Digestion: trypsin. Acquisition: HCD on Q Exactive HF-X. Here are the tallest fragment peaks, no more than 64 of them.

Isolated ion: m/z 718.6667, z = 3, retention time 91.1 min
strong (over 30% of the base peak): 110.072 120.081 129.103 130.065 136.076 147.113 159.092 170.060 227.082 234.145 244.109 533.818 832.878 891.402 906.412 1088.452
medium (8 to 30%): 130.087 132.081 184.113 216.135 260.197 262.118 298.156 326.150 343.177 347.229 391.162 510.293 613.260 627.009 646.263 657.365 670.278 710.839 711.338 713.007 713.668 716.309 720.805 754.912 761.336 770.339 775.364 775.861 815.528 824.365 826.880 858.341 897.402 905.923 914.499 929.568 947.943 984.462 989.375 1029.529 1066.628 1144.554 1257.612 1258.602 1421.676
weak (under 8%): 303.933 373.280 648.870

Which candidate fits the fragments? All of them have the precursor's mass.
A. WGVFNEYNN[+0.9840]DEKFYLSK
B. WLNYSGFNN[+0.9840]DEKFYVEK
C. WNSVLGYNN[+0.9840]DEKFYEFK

WGVFNEYNN[+0.9840]DEKFYLSK, choice A. The b and y ion matches total 17 for A, 3 for B and 2 for C.

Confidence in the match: 0.95
Fragment assignments:
- y1+, 147.113
- y2+, 234.145
- y3+, 347.229
- y4+, 510.293
- y5+, 657.365
- y7+, 914.499
- y8+, 1029.529
- y9+, 1144.554
- y10+, 1258.602
- y11+, 1421.676
- y11++, 711.338
- y12++, 775.861
- y13++, 832.878
- y14++, 906.412
- y16++, 984.462
- b2+, 244.109
- b3+, 343.177
- y1-H2O+, 129.103
- y1-NH3+, 130.087
- y2-H2O+, 216.135
- y13-NH3++, 824.365
- y14-H2O++, 897.402
- b6-NH3+, 716.309
- internal FN, 262.118
- internal FNE, 391.162
- imm. F, 120.081
- imm. Y, 136.076
- imm. W, 159.092